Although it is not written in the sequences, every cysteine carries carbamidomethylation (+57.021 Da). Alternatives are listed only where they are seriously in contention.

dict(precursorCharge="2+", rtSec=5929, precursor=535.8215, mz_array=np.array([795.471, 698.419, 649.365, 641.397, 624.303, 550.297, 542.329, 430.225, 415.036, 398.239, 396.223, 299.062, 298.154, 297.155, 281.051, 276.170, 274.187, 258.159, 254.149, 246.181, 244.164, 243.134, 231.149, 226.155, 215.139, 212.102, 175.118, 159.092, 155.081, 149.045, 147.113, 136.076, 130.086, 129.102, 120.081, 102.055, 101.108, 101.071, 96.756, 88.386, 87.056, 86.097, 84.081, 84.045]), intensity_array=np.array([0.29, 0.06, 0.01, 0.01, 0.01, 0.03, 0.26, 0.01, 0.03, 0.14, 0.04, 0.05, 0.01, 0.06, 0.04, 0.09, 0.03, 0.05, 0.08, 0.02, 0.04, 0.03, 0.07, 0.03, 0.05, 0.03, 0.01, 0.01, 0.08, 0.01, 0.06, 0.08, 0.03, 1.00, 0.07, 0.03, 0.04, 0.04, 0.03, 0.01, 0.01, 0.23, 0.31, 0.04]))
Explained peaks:
mz,ion
147.113,y1
246.181,y2
542.329,y5
641.397,y6
698.419,y7
795.471,y8
398.239,y8^2+
276.170,b2
129.102,y1-18
130.086,y1-17
258.159,b2-18
101.108,a1
254.149,int(PGV)
297.155,int(PAQ)
396.223,int(VPAQ)
550.297,int(PGVPAQ)
84.045,Imm-Q-17
84.081,Imm-K-17
101.071,Imm-Q
120.081,Imm-F
Candidate peptides:
1) KFPGVPAQVK [near certain]
Chemical formula: C51H83N13O12; Error: +0.0 ppm; Share of listed intensity explained: 74%; Cleavages seen: 6 of 9; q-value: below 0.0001

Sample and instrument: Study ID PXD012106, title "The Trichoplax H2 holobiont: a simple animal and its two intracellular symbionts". The sample was prepared from Trichoplax sp. H2. Sample details: material: whole animals. Digest: trypsin. The measurements used Q Exactive as the mass spectrometer and HCD for fragmentation.